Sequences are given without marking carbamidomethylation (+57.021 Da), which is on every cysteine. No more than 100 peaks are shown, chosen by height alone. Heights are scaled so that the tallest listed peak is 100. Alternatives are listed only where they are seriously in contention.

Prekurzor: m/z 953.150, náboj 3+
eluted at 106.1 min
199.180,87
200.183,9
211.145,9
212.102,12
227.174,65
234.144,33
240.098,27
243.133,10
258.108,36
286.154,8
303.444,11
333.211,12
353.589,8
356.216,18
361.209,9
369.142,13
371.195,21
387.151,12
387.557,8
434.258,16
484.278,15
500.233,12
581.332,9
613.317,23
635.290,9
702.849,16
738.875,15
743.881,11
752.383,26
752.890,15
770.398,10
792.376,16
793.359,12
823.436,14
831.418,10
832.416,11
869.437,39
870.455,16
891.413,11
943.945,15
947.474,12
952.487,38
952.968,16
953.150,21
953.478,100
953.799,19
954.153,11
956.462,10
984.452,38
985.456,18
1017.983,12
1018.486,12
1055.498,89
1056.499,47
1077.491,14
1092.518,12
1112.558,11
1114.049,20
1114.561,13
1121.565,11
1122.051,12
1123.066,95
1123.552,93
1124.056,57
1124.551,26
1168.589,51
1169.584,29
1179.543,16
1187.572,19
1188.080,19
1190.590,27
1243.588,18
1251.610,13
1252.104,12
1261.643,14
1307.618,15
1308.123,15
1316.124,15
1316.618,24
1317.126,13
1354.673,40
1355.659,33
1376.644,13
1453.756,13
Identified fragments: 1123.066: y21++; 1055.498: y10; 199.180: a2; 227.174: b2; 1168.589: y11; 1056.499: y10 iso1; 1354.673: y12; 869.437: y8; 984.452: y9; 258.108: internal EQ; 234.144: y2; 1169.584: y11 iso1; 240.098: internal EQ-H2O; 752.383: b14++; 1316.618: y24++ iso1; 613.317: b5; 1114.049: y21-H2O++; 1187.572: y22++; 1188.080: y22++ iso1; 985.456: y9 iso1; 356.216: b3; 702.849: b13++; 434.258: y4; 1316.124: y24++; 752.890: b14++ iso1; 484.278: b4; 1308.123: y24-NH3++ iso1; 1307.618: y24-NH3++; 1453.756: y13; 1317.126: y24++ iso2; 369.142: internal EQE-H2O; 1114.561: y21-H2O++ iso1; 1251.610: y23++; 1018.486: y19++ iso1; 1252.104: y23++ iso1; 387.151: internal EQE; 500.233: internal LEQE; 1017.983: y19++; 333.211: y3; 947.474: p-NH3+++; 743.881: b14-NH3++; 243.133: internal LE; 211.145: internal PI; 200.183: a2 iso1; 581.332: y5; 286.154: internal VW
Proposed sequence: LLEQEPITTDGGKVWIADSSNFTVSK and a sodium ion in place of a proton (+21.982 Da), position not fixed by the fragments
P(correct): 0.90
Alternative assignments: n/a
Taxon: Bacillus atrophaeus
Neutral mass: 2856.428 Da

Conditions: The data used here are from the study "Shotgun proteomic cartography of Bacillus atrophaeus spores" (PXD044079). The analysed material came from Bacillus atrophaeus ATCC 9372. The sample: strain: ATCC 9372; material: spores; extract: SDS-PAGE single band, trypsin digest. Enzymatic digestion was performed using trypsin. MS instrument: Q Exactive HF.